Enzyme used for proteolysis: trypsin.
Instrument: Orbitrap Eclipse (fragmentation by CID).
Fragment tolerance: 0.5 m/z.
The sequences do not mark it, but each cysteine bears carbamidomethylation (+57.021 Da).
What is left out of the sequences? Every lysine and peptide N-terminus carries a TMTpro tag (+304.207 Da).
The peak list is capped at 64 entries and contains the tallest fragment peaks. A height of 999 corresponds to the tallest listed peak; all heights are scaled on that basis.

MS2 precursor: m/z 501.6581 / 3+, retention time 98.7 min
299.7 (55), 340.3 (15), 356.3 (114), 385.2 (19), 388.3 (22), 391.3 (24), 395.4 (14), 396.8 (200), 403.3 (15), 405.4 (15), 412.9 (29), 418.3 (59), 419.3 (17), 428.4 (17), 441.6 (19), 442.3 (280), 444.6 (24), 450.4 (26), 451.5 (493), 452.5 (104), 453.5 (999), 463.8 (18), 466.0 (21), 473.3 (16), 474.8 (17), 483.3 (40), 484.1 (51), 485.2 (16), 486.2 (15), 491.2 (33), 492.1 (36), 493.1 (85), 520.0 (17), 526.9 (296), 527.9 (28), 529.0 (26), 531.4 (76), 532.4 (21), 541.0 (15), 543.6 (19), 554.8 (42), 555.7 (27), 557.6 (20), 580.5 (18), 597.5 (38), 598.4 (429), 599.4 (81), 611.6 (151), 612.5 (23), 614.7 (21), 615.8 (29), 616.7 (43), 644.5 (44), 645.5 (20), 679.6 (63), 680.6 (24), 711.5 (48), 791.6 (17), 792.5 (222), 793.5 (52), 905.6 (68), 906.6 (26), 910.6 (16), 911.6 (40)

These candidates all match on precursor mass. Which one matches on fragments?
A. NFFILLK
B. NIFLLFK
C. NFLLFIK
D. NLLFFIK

B fits best.

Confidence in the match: firm, 99%
What each peak is:
- 356.3: y3^2+
- 391.3: a1
- 396.8: b4^2+
- 412.9: y4^2+
- 451.5: y1
- 452.5: y1 isotope
- 453.5: b5^2+
- 526.9: b6^2+
- 598.4: y2
- 599.4: y2 isotope
- 679.6: b3
- 680.6: b3 isotope
- 711.5: y3
- 792.5: b4
- 793.5: b4 isotope
- 905.6: b5
- 906.6: b5 isotope